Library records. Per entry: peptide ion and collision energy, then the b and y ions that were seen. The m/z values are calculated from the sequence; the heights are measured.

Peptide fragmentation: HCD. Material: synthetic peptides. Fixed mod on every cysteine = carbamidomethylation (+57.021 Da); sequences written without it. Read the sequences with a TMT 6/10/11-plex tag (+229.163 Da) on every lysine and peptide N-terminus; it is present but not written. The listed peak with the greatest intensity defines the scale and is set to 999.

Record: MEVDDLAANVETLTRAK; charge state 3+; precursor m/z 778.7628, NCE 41
<pre>
m/z: 302.211 | h: 20 | ann: y3++;
m/z: 361.211 | h: 230 | ann: b1;
m/z: 376.276 | h: 350 | ann: y1;
m/z: 409.276 | h: 30 | ann: y5++;
m/z: 447.313 | h: 280 | ann: y2;
m/z: 459.800 | h: 220 | ann: y6++;
m/z: 490.253 | h: 410 | ann: b2;
m/z: 524.322 | h: 30 | ann: y7++;
m/z: 573.856 | h: 50 | ann: y8++;
m/z: 589.322 | h: 130 | ann: b3;
m/z: 603.414 | h: 40 | ann: y3;
m/z: 630.877 | h: 60 | ann: y9++;
m/z: 666.396 | h: 70 | ann: y10++;
m/z: 701.914 | h: 80 | ann: y11++;
m/z: 704.349 | h: 250 | ann: b4;
m/z: 704.462 | h: 40 | ann: y4;
m/z: 758.456 | h: 120 | ann: y12++;
m/z: 815.970 | h: 110 | ann: y13++;
m/z: 817.546 | h: 30 | ann: y5;
m/z: 819.376 | h: 999 | ann: b5;
m/z: 873.483 | h: 70 | ann: y14++;
m/z: 918.593 | h: 150 | ann: y6;
m/z: 923.018 | h: 60 | ann: y15++;
m/z: 932.460 | h: 250 | ann: b6;
m/z: 944.488 | h: 50 | ann: b15++;
m/z: 987.539 | h: 50 | ann: y16++;
m/z: 1003.497 | h: 170 | ann: b7;
m/z: 1047.636 | h: 150 | ann: y7;
m/z: 1074.534 | h: 100 | ann: b8;
m/z: 1146.704 | h: 60 | ann: y8;
m/z: 1188.577 | h: 70 | ann: b9;
m/z: 1260.747 | h: 110 | ann: y9;
m/z: 1331.784 | h: 120 | ann: y10;
m/z: 1402.822 | h: 80 | ann: y11;
m/z: 1515.906 | h: 30 | ann: y12
</pre>

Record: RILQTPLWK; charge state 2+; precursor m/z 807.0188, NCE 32
<pre>
m/z: 376.276 | h: 999 | ann: y1;
m/z: 386.271 | h: 260 | ann: b1;
m/z: 499.355 | h: 50 | ann: b2;
m/z: 526.345 | h: 30 | ann: b7++;
m/z: 562.355 | h: 210 | ann: y2;
m/z: 612.439 | h: 50 | ann: b3;
m/z: 619.385 | h: 70 | ann: b8++;
m/z: 740.498 | h: 110 | ann: b4;
m/z: 772.492 | h: 390 | ann: y4;
m/z: 841.546 | h: 110 | ann: b5;
m/z: 873.540 | h: 110 | ann: y5;
m/z: 1001.598 | h: 30 | ann: y6;
m/z: 1051.682 | h: 60 | ann: b7;
m/z: 1114.682 | h: 50 | ann: y7;
m/z: 1227.766 | h: 80 | ann: y8;
m/z: 1237.762 | h: 80 | ann: b8
</pre>

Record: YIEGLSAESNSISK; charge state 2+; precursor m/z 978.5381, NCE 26
<pre>
m/z: 376.276 | h: 539 | ann: y1;
m/z: 393.234 | h: 749 | ann: b1;
m/z: 463.308 | h: 749 | ann: y2;
m/z: 506.318 | h: 679 | ann: b2;
m/z: 576.392 | h: 150 | ann: y3;
m/z: 635.360 | h: 999 | ann: b3;
m/z: 663.424 | h: 230 | ann: y4;
m/z: 692.382 | h: 220 | ann: b4;
m/z: 777.467 | h: 330 | ann: y5;
m/z: 782.425 | h: 70 | ann: y13++;
m/z: 805.466 | h: 799 | ann: b5;
m/z: 864.499 | h: 659 | ann: y6;
m/z: 892.498 | h: 430 | ann: b6;
m/z: 963.535 | h: 450 | ann: b7;
m/z: 993.541 | h: 390 | ann: y7;
m/z: 1064.578 | h: 420 | ann: y8;
m/z: 1092.578 | h: 549 | ann: b8;
m/z: 1151.611 | h: 759 | ann: y9;
m/z: 1179.609 | h: 90 | ann: b9;
m/z: 1264.695 | h: 160 | ann: y10;
m/z: 1293.652 | h: 140 | ann: b10;
m/z: 1321.716 | h: 789 | ann: y11;
m/z: 1380.684 | h: 180 | ann: b11;
m/z: 1450.759 | h: 480 | ann: y12;
m/z: 1493.769 | h: 310 | ann: b12;
m/z: 1563.843 | h: 430 | ann: y13
</pre>

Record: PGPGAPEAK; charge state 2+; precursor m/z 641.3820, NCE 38
<pre>
m/z: 376.276 | h: 430 | ann: y1;
m/z: 384.244 | h: 390 | ann: b2;
m/z: 447.313 | h: 370 | ann: y2;
m/z: 538.319 | h: 180 | ann: b4;
m/z: 609.356 | h: 579 | ann: b5;
m/z: 673.408 | h: 999 | ann: y4;
m/z: 744.445 | h: 140 | ann: y5;
m/z: 801.467 | h: 80 | ann: y6;
m/z: 835.451 | h: 180 | ann: b7;
m/z: 898.520 | h: 390 | ann: y7;
m/z: 906.488 | h: 100 | ann: b8;
m/z: 955.541 | h: 220 | ann: y8
</pre>

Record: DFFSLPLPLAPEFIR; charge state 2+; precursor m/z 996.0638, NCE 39
<pre>
m/z: 175.119 | h: 390 | ann: y1;
m/z: 288.203 | h: 50 | ann: y2;
m/z: 345.197 | h: 999 | ann: b1;
m/z: 435.271 | h: 250 | ann: y3;
m/z: 492.266 | h: 539 | ann: b2;
m/z: 639.334 | h: 509 | ann: b3;
m/z: 661.367 | h: 280 | ann: y5;
m/z: 726.366 | h: 929 | ann: b4;
m/z: 732.404 | h: 130 | ann: y6;
m/z: 839.450 | h: 410 | ann: b5;
m/z: 936.503 | h: 60 | ann: b6;
m/z: 942.541 | h: 310 | ann: y8;
m/z: 1049.587 | h: 170 | ann: b7;
m/z: 1055.625 | h: 40 | ann: y9;
m/z: 1152.678 | h: 569 | ann: y10;
m/z: 1265.762 | h: 80 | ann: y11;
m/z: 1352.794 | h: 90 | ann: y12
</pre>

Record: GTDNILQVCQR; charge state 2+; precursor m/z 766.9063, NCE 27
<pre>
m/z: 175.119 | h: 235 | ann: y1;
m/z: 287.192 | h: 78 | ann: b1;
m/z: 303.178 | h: 59 | ann: y2;
m/z: 388.239 | h: 78 | ann: b2;
m/z: 463.208 | h: 78 | ann: y3;
m/z: 503.266 | h: 999 | ann: b3;
m/z: 562.277 | h: 98 | ann: y4;
m/z: 617.309 | h: 118 | ann: b4;
m/z: 690.335 | h: 98 | ann: y5;
m/z: 730.393 | h: 235 | ann: b5;
m/z: 803.419 | h: 157 | ann: y6;
m/z: 843.477 | h: 196 | ann: b6;
m/z: 916.503 | h: 59 | ann: y7;
m/z: 971.536 | h: 215 | ann: b7;
m/z: 1030.546 | h: 529 | ann: y8;
m/z: 1070.604 | h: 157 | ann: b8;
m/z: 1145.573 | h: 39 | ann: y9;
m/z: 1230.635 | h: 39 | ann: b9;
m/z: 1246.621 | h: 39 | ann: y10;
m/z: 1358.694 | h: 39 | ann: b10
</pre>

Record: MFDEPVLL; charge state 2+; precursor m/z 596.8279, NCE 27
<pre>
m/z: 132.102 | h: 40 | ann: y1;
m/z: 245.186 | h: 400 | ann: y2;
m/z: 441.307 | h: 30 | ann: y4;
m/z: 508.279 | h: 10 | ann: b2;
m/z: 623.306 | h: 70 | ann: b3;
m/z: 752.349 | h: 579 | ann: b4;
m/z: 849.401 | h: 50 | ann: b5;
m/z: 948.470 | h: 999 | ann: b6;
m/z: 1061.554 | h: 70 | ann: b7
</pre>

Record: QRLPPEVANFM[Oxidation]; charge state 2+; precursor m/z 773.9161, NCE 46
<pre>
m/z: 166.053 | h: 538 | ann: y1;
m/z: 313.122 | h: 176 | ann: y2;
m/z: 358.229 | h: 263 | ann: b1;
m/z: 411.263 | h: 165 | ann: b5++;
m/z: 475.785 | h: 999 | ann: b6++;
m/z: 514.330 | h: 659 | ann: b2;
m/z: 525.319 | h: 318 | ann: b7++;
m/z: 560.837 | h: 176 | ann: b8++;
m/z: 617.859 | h: 88 | ann: b9++;
m/z: 627.414 | h: 176 | ann: b3;
m/z: 950.562 | h: 648 | ann: b6;
m/z: 1049.630 | h: 110 | ann: b7;
m/z: 1120.668 | h: 44 | ann: b8;
m/z: 1234.711 | h: 66 | ann: b9
</pre>

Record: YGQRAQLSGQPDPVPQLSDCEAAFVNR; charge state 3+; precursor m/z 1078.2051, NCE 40
<pre>
m/z: 175.119 | h: 210 | ann: y1;
m/z: 289.162 | h: 70 | ann: y2;
m/z: 367.711 | h: 20 | ann: b4++;
m/z: 388.230 | h: 70 | ann: y3;
m/z: 393.234 | h: 110 | ann: b1;
m/z: 403.230 | h: 20 | ann: b5++;
m/z: 450.255 | h: 30 | ann: b2;
m/z: 467.259 | h: 70 | ann: b6++;
m/z: 523.801 | h: 40 | ann: b7++;
m/z: 535.299 | h: 90 | ann: y4;
m/z: 567.317 | h: 50 | ann: b8++;
m/z: 578.314 | h: 70 | ann: b3;
m/z: 595.828 | h: 100 | ann: b9++;
m/z: 606.336 | h: 100 | ann: y5;
m/z: 659.857 | h: 480 | ann: b10++;
m/z: 677.373 | h: 250 | ann: y6;
m/z: 708.383 | h: 60 | ann: b11++;
m/z: 734.415 | h: 50 | ann: b4;
m/z: 753.854 | h: 20 | ann: y13++;
m/z: 765.897 | h: 999 | ann: b12++;
m/z: 805.452 | h: 60 | ann: b5;
m/z: 806.416 | h: 120 | ann: y7;
m/z: 814.423 | h: 80 | ann: b13++;
m/z: 863.957 | h: 70 | ann: b14++;
m/z: 933.510 | h: 50 | ann: b6;
m/z: 966.446 | h: 549 | ann: y8;
m/z: 1046.594 | h: 40 | ann: b7;
m/z: 1081.473 | h: 100 | ann: y9;
m/z: 1133.626 | h: 70 | ann: b8;
m/z: 1168.505 | h: 330 | ann: y10;
m/z: 1190.648 | h: 140 | ann: b9;
m/z: 1281.589 | h: 230 | ann: y11;
m/z: 1318.707 | h: 200 | ann: b10;
m/z: 1409.648 | h: 30 | ann: y12;
m/z: 1415.759 | h: 20 | ann: b11;
m/z: 1506.701 | h: 360 | ann: y13;
m/z: 1530.786 | h: 240 | ann: b12;
m/z: 1702.822 | h: 90 | ann: y15
</pre>

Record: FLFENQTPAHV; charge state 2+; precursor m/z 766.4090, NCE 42
<pre>
m/z: 255.145 | h: 999 | ann: y2;
m/z: 326.182 | h: 110 | ann: y3;
m/z: 377.239 | h: 679 | ann: b1;
m/z: 423.235 | h: 220 | ann: y4;
m/z: 490.323 | h: 809 | ann: b2;
m/z: 524.283 | h: 40 | ann: y5;
m/z: 637.391 | h: 629 | ann: b3;
m/z: 766.434 | h: 609 | ann: b4;
m/z: 880.477 | h: 400 | ann: b5;
m/z: 1008.535 | h: 230 | ann: b6;
m/z: 1109.583 | h: 100 | ann: b7;
m/z: 1206.636 | h: 10 | ann: b8;
m/z: 1277.673 | h: 20 | ann: b9
</pre>

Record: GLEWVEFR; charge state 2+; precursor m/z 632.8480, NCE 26
<pre>
m/z: 175.119 | h: 190 | ann: y1;
m/z: 287.192 | h: 40 | ann: b1;
m/z: 322.187 | h: 999 | ann: y2;
m/z: 400.276 | h: 40 | ann: b2;
m/z: 451.230 | h: 20 | ann: y3;
m/z: 529.318 | h: 170 | ann: b3;
m/z: 550.298 | h: 20 | ann: y4;
m/z: 715.398 | h: 110 | ann: b4;
m/z: 736.378 | h: 130 | ann: y5;
m/z: 814.466 | h: 160 | ann: b5;
m/z: 865.420 | h: 30 | ann: y6;
m/z: 943.509 | h: 719 | ann: b6;
m/z: 978.504 | h: 20 | ann: y7;
m/z: 1090.577 | h: 80 | ann: b7
</pre>

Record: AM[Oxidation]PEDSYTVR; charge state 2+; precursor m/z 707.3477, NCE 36
<pre>
m/z: 175.119 | h: 460 | ann: y1;
m/z: 274.187 | h: 60 | ann: y2;
m/z: 301.207 | h: 420 | ann: b1;
m/z: 375.235 | h: 30 | ann: y3;
m/z: 448.243 | h: 170 | ann: b2;
m/z: 483.730 | h: 30 | ann: y8++;
m/z: 538.298 | h: 50 | ann: y4;
m/z: 625.330 | h: 999 | ann: y5;
m/z: 674.338 | h: 40 | ann: b4;
m/z: 740.357 | h: 150 | ann: y6;
m/z: 789.365 | h: 160 | ann: b5;
m/z: 869.400 | h: 10 | ann: y7;
m/z: 876.397 | h: 70 | ann: b6;
m/z: 966.453 | h: 480 | ann: y8;
m/z: 1039.460 | h: 50 | ann: b7;
m/z: 1113.488 | h: 40 | ann: y9;
m/z: 1140.508 | h: 60 | ann: b8;
m/z: 1239.576 | h: 30 | ann: b9
</pre>

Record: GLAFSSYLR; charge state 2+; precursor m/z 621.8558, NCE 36
<pre>
m/z: 175.119 | h: 999 | ann: y1;
m/z: 287.192 | h: 290 | ann: b1;
m/z: 288.203 | h: 40 | ann: y2;
m/z: 400.276 | h: 280 | ann: b2;
m/z: 451.266 | h: 40 | ann: y3;
m/z: 471.313 | h: 350 | ann: b3;
m/z: 538.298 | h: 70 | ann: y4;
m/z: 618.381 | h: 300 | ann: b4;
m/z: 625.330 | h: 120 | ann: y5;
m/z: 705.413 | h: 290 | ann: b5;
m/z: 772.399 | h: 190 | ann: y6;
m/z: 792.445 | h: 789 | ann: b6;
m/z: 843.436 | h: 300 | ann: y7;
m/z: 955.509 | h: 599 | ann: b7;
m/z: 956.520 | h: 250 | ann: y8;
m/z: 1068.593 | h: 300 | ann: b8
</pre>

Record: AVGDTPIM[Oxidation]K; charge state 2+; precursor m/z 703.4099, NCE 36
<pre>
m/z: 301.207 | h: 380 | ann: b1;
m/z: 376.276 | h: 200 | ann: y1;
m/z: 400.276 | h: 250 | ann: b2;
m/z: 457.297 | h: 80 | ann: b3;
m/z: 523.311 | h: 60 | ann: y2;
m/z: 572.324 | h: 999 | ann: b4;
m/z: 673.372 | h: 340 | ann: b5;
m/z: 733.448 | h: 150 | ann: y4;
m/z: 834.496 | h: 140 | ann: y5;
m/z: 883.509 | h: 140 | ann: b7;
m/z: 949.523 | h: 30 | ann: y6;
m/z: 1006.544 | h: 70 | ann: y7;
m/z: 1030.544 | h: 30 | ann: b8;
m/z: 1105.612 | h: 40 | ann: y8
</pre>